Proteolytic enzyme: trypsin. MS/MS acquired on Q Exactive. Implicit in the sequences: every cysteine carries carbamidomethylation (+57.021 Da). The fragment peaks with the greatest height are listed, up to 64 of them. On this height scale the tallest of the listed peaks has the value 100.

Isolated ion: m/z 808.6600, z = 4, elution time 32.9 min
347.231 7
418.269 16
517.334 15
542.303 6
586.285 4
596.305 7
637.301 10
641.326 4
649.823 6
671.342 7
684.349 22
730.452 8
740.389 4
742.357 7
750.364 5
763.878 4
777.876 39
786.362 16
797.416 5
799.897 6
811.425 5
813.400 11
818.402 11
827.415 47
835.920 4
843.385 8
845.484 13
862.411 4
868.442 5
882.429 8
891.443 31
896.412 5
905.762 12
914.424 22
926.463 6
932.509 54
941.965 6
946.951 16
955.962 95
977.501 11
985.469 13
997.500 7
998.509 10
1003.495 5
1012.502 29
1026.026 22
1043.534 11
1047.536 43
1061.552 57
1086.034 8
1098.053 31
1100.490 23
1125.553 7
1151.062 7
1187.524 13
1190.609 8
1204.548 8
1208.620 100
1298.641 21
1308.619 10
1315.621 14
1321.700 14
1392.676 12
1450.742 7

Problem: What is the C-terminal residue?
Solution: K, that is, lysine.

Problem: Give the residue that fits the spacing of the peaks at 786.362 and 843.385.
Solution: With a residue mass of 57.021, glycine (G) matches the gap of 57.023.

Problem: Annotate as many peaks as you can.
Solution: 1208.620 y11, 955.962 b19(2+), 1061.552 y10, 932.509 y9, 827.415 b17(2+), 777.876 b16(2+), 891.443 b18(2+), 1012.502 b20(2+), 1100.490 b11, 914.424 b9, 946.951 b19-H2O(2+), 786.362 b7, 418.269 y4, 517.334 y5, 1315.621 b13, 1321.700 y12, 845.484 y8, 985.469 b10, 1187.524 b12, 905.762 b26(3+), 818.402 b17-H2O(2+), 1043.534 y10-H2O, 1308.619 b25(2+), 843.385 b8, 1086.034 b21(2+), 882.429 b18-H2O(2+), 730.452 y7, 1190.609 y11-H2O, 1450.742 y13, 347.231 y3, 742.357 b15(2+), 671.342 b6, 596.305 y11-NH3(2+), 542.303 b5, 1003.495 b20-H2O(2+), 896.412 b9-H2O

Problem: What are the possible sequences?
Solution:
- GNIKEEDGAADSKPAAVQEIFESN(deam)NVVALSK	strong
- GNIKEEDGAADSKPAAVQEIFESNN(deam)VVALSK	very weak
Same sequence; the site is what is uncertain.

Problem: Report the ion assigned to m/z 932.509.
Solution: What appears at m/z 932.509 is y9, namely the last 9 residues (SNNVVALSK), charge 1+.

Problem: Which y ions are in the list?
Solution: y3, y4, y5, y7, y8, y9, y10, y11, y12 and y13.

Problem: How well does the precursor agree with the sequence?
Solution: Calculation gives m/z 808.6558, hence an error of +5.1 ppm.

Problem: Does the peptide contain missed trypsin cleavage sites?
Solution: Yes, 1: after K4.